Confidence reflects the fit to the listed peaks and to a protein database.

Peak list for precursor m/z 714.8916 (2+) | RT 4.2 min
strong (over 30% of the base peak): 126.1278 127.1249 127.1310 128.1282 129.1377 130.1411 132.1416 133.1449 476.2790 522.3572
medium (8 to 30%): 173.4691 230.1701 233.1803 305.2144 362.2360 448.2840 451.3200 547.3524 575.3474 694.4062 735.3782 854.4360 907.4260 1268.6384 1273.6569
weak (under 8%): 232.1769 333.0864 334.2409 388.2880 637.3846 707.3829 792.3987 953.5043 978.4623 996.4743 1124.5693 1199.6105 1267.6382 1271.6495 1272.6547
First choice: (itraq8)-GNVC(cam)GDAK(itraq8)
Assignment confidence: almost certain
Calculated monoisotopic mass: 1427.7652 Da; Mass error: +2.4 ppm; Explained intensity: 24%; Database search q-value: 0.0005; Organism: Saccharomyces cerevisiae; Order not shown by the fragments: none
Fragment matches: y1 = 451.3200; y2 = 522.3572; y3 = 637.3846; y4 = 694.4062; y5 = 854.4360; y6 = 953.5043; b1 = 362.2360; b2 = 476.2790; b3 = 575.3474; b4 = 735.3782; b5 = 792.3987; b6 = 907.4260; b7 = 978.4623; a1 = 334.2409; a2 = 448.2840; a3 = 547.3524; a4 = 707.3829; int C(cam)GD = 333.0864; cleaved tag = 305.2144

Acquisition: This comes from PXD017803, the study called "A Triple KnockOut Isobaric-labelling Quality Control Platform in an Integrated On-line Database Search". Sample origin: Saccharomyces cerevisiae. Proteolysis: trypsin. Spectra were acquired by HCD fragmentation.